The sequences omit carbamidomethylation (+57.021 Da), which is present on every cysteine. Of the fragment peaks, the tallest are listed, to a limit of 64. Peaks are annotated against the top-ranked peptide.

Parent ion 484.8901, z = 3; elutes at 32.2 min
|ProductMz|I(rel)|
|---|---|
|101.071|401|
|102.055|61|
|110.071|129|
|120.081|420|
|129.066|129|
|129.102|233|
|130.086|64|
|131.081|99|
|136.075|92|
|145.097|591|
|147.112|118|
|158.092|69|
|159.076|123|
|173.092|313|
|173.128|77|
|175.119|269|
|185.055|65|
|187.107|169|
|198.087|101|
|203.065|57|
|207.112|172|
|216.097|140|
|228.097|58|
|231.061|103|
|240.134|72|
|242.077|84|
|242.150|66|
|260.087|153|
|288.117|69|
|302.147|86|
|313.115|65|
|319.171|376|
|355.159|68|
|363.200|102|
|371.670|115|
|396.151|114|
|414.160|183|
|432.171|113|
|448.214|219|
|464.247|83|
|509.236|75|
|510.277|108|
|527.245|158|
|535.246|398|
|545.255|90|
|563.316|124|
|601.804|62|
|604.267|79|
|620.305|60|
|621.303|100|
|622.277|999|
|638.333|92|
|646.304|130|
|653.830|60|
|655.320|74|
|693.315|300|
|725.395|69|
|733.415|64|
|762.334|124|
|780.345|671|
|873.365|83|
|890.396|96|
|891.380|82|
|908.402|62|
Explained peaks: y6 622.277, y8 780.345, a2 145.097, immonium Q 101.071, y5 535.246, y3 319.171, b2 173.092, y7 693.315, y1 175.119, y4 448.214, b5-H2O 414.160, b6-H2O 527.245, DGS internal 260.087, y4-NH3++ 216.097, y8-H2O 762.334, SA internal 159.076, b5 432.171, SA-CO internal 131.081, y9-H2O 890.396, b6 545.255, y3-NH3 302.147, DGS-H2O internal 242.077, y9-NH3 891.380, y6-H2O 604.267, y1-NH3 158.092, b3 288.117, LQ internal 242.150, y9 908.402, immonium E 102.055
Sequences that fit:
#1 TADGSLQSASSEGSR (0.99)
Modifications: none; Elemental formula: C55H93N19O27; Bonds covered: 11 of 14; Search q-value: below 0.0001; Species: Mus musculus

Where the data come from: Origin (species): Mus musculus. Conditions of this sample: strain: Pkd1 flox/flox; Pax8rtTA; TetOCre; material: primary kidney cell culture; extract: anti-Anks3 immunoprecipitate, 75 kDa gel band. Proteolysis: trypsin. Analysis was carried out on Q Exactive Plus.